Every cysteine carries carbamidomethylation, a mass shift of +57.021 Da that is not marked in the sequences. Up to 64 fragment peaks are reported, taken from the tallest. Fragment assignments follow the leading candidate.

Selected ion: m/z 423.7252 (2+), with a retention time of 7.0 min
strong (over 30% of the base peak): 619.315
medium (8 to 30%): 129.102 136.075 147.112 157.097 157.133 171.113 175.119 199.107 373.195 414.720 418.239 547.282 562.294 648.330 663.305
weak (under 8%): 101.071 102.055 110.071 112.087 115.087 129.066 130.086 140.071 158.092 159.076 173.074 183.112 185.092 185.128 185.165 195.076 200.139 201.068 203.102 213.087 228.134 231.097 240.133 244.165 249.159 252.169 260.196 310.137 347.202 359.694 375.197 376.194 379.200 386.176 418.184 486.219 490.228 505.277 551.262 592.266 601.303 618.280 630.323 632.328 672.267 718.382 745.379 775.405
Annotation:
101.07,a2
112.09,immonium R-17
129.07,b2
129.10,internal-GV-28
157.10,internal-GV
158.09,y1-17
159.08,internal-SA
175.12,y1
200.14,a3
228.13,b3
347.20,y3
359.69,y8(2+)
379.20,y9-18(2+)
414.72,precursor-18(2+)
418.24,y4
505.28,y5
562.29,y6
619.32,y7
718.38,y8
775.41,y9
Candidate sequences:
1. AGVGGSATAR 0.99
Modifications: none; Chemical formula: C33H59N13O13; Theoretical neutral mass: 845.4355 Da; Explained intensity: 50%; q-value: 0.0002; Source protein: PCI domain-containing protein (AXG93_209s1280, A0A176VHL2); Taxon: Marchantia polymorpha; Order not fixed by the main ion series: T8-A9

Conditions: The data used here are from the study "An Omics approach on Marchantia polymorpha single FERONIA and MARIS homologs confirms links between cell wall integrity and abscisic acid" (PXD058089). The analysed material came from Marchantia polymorpha. Sample conditions: run type: fraction series; material: thallus with rhizoids; pooled conditions: Tak-1, Tak-2, Mpfer-1, Mpmri-1; extract: strong cation exchange fractionation; fraction: SCX fraction 5. The digesting enzyme was trypsin. Instrument and fragmentation method: Q Exactive Plus, HCD.